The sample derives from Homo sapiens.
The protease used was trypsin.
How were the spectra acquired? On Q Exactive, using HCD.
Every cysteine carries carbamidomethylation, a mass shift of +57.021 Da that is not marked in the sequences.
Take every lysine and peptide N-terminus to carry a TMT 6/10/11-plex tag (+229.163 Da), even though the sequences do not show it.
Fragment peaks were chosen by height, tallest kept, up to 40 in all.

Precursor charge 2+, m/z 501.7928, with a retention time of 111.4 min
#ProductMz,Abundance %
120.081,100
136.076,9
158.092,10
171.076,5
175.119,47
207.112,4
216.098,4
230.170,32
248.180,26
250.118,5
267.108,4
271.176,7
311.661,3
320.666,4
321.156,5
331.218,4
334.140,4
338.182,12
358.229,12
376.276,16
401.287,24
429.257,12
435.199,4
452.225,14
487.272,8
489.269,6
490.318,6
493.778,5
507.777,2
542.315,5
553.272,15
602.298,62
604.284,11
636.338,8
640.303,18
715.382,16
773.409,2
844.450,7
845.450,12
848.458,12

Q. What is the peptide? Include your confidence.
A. GAEDLLR
Probability: 98%

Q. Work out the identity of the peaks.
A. 158.09 [y1-NH3], 175.12 [y1], 230.17 [whole tag], 271.18 [y2-NH3], 358.23 [b2], 401.29 [y3], 487.27 [b3], 602.30 [b4], 715.38 [b5]

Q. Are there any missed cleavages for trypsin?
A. None.

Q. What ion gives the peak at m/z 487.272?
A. m/z 487.272 corresponds to b3, i.e. the first 3 residues (GAE), charge 1+.

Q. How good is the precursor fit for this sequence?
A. Calculated m/z: 501.7927; error: +0.2 ppm.

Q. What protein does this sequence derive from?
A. Sorting nexin-15 (SNX15, Q9NRS6), residues 99 to 105.